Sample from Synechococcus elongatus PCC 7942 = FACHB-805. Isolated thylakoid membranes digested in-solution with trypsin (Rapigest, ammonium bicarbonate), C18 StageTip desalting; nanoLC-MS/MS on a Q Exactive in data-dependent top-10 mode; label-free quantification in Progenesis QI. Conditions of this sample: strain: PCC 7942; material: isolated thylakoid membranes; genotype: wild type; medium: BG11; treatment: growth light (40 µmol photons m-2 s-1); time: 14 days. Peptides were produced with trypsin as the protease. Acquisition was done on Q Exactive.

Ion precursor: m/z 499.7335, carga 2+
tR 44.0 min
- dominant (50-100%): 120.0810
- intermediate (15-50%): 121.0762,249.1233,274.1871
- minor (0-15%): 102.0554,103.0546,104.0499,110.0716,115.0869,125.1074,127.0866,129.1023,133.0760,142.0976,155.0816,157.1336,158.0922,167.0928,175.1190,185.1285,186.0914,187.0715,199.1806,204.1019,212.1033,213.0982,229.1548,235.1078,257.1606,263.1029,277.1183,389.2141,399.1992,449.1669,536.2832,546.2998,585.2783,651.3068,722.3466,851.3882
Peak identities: 102.0554 (E immonium), 120.0810 (F immonium), 158.0922 (y1-NH3), 175.1190 (y1), 187.0715 (internal AD), 235.1078 (internal DF-CO), 249.1233 (a2), 257.1606 (y2-NH3), 263.1029 (internal DF), 274.1871 (y2), 277.1183 (b2), 389.2141 (y3), 449.1669 (internal ADFD), 536.2832 (y4), 651.3068 (y5), 722.3466 (y6), 851.3882 (y7)
Possible identities: {"FEADFDVR": "secure, 99%"}
Mass error: +1.9 ppm; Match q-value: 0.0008; Termini: one end was not made by the enzyme